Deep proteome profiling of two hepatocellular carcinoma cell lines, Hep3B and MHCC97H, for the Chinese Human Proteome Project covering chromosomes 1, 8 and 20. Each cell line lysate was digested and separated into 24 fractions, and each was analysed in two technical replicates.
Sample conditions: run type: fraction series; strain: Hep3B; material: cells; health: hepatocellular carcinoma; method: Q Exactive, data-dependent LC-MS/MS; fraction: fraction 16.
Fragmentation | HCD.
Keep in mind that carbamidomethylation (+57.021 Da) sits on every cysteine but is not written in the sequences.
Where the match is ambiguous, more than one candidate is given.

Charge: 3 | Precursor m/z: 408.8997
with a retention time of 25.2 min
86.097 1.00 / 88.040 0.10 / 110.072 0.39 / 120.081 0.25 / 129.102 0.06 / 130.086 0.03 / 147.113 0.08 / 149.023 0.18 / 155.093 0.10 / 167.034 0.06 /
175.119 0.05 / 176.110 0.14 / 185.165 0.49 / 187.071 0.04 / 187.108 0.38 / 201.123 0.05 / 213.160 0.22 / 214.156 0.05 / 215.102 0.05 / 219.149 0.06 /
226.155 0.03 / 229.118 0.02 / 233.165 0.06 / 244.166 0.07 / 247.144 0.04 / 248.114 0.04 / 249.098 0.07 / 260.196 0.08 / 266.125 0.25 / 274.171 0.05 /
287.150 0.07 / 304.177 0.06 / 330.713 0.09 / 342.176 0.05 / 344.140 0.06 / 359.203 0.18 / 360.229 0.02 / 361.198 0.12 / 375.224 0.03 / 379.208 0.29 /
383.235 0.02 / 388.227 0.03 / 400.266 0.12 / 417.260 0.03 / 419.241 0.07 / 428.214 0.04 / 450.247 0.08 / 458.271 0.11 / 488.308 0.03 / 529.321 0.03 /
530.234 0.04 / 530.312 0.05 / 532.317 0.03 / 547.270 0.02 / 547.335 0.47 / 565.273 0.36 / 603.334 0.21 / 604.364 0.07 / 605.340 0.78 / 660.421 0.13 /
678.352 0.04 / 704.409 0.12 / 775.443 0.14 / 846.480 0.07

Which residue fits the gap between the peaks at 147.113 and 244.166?
The residue matching the gap of 97.053 is proline (P), residue mass 97.053.

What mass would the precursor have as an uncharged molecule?
The value is 1223.677 Da, the product of (m/z − 1.00728) and 3.

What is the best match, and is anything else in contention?
HQIADLFRPK
Chance of being right: 99%

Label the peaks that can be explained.
imm. L/I: 86.10
y4: 547.34
imm. H: 110.07
b5: 565.27
b3: 379.21
b2: 266.13
imm. F: 120.08
y6: 775.44
y5: 660.42
y3: 400.27
b3-H2O: 361.20
imm. D: 88.04
y5²⁺: 330.71
y1: 147.11
b4: 450.25
y7: 846.48
b2-NH3: 249.10
y2: 244.17
y1-H2O: 129.10
int FR: 304.18
y4²⁺: 274.17
int DL-CO: 201.12
y4-NH3: 530.31
int AD: 187.07
b2-H2O: 248.11
b6: 678.35
int QIAD: 428.21
y1-NH3: 130.09
int LFR: 417.26
y4-H2O: 529.32
y6²⁺: 388.23
y2-H2O: 226.16
int DL: 229.12

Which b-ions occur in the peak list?
b2, b3, b4, b5 and b6.